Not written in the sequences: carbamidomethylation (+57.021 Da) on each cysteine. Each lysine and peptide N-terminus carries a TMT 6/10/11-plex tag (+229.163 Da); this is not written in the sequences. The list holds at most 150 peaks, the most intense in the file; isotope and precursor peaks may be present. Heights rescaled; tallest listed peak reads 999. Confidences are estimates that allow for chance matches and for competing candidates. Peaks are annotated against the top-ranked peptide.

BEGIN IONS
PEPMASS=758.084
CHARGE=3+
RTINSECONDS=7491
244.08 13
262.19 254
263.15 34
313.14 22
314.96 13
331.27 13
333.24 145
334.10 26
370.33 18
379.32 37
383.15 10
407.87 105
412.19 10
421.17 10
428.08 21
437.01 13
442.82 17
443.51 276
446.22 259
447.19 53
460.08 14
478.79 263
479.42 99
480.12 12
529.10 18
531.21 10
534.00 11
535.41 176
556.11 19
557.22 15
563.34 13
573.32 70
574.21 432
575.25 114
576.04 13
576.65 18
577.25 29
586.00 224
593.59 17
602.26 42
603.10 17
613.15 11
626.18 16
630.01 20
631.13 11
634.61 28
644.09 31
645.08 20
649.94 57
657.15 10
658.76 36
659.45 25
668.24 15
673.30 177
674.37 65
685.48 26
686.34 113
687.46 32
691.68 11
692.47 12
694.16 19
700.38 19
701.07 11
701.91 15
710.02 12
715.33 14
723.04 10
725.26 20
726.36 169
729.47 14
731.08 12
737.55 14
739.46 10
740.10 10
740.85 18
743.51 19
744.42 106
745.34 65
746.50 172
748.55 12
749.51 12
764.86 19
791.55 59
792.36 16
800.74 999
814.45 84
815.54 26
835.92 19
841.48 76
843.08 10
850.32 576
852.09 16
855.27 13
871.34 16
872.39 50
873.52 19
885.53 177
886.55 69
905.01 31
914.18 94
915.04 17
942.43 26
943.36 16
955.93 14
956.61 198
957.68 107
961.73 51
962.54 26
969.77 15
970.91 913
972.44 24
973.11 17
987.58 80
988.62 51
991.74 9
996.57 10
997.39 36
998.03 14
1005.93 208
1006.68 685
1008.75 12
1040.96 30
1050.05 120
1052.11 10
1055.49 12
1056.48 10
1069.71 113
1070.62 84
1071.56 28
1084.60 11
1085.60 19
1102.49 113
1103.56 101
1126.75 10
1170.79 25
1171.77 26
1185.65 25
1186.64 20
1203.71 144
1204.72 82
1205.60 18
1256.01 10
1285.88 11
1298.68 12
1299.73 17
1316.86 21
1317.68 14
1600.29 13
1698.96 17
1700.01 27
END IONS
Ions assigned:
mz,ion
262.19,y2
333.24,y3
446.22,y4
574.21,y5
673.30,y6
744.42,y7
872.39,y8
987.58,y9
1102.49,y10
1203.71,y11
602.26,y11^2
1316.86,y12
658.76,y12^2
1700.01,y17
573.32,b3
686.34,b4
814.45,b6
407.87,b6^2
885.53,b7
443.51,b7^2
956.61,b8
478.79,b8^2
1069.71,b9
535.41,b9^2
1170.79,b10
586.00,b10^2
800.74,b14^2
914.18,b16^2
970.91,b17^2
1005.93,b18^2
1050.05,b19^2
726.36,y7-18
1185.65,y11-18
649.94,y12-18^2
685.48,y13-18^2
634.61,b11-18^2
791.55,b14-18^2
905.01,b16-18^2
961.73,b17-18^2
850.32,y17^2 or b15^2
447.19,y4 M+1
575.25,y5 M+1
674.37,y6 M+1
687.46,b4 M+1
745.34,y7 M+1
815.54,b6 M+1
873.52,y8 M+1
886.55,b7 M+1
957.68,b8 M+1
988.62,y9 M+1
1070.62,b9 M+1
1186.64,y11-18 M+1
1204.72,y11 M+1
1317.68,y12 M+1
Assignment: TLELAGAALTDDQAVQLASR
Confidence: 99%
Other candidates: none
Modified residues: only the fixed ones
Elemental formula: C94[13C]4H167N26[15N]O34
Monoisotopic mass: 2271.2273 Da
Share of listed intensity explained: 75%
Bonds covered: 16 of 19
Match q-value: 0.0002
From protein: Leucine-rich repeat and WD repeat-containing protein 1 (PAPYR_3887, A0ABQ8UNY5)
Location: 803-822
Taxon: Paratrimastix pyriformis
Observed mass: 2271.230 Da

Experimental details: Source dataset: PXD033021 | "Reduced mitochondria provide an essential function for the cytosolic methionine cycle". Sample species: Paratrimastix pyriformis. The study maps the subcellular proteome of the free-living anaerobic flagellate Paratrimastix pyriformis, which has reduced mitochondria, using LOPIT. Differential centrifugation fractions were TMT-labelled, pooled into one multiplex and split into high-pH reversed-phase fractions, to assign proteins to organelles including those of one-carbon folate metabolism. The sample: material: cells; tmt channels: differential centrifugation subcellular fractions (LOPIT). Peptides were generated by digestion with trypsin. Run on Orbitrap Fusion, fragmented with CID. Expect fragment mass errors of up to 0.5 m/z.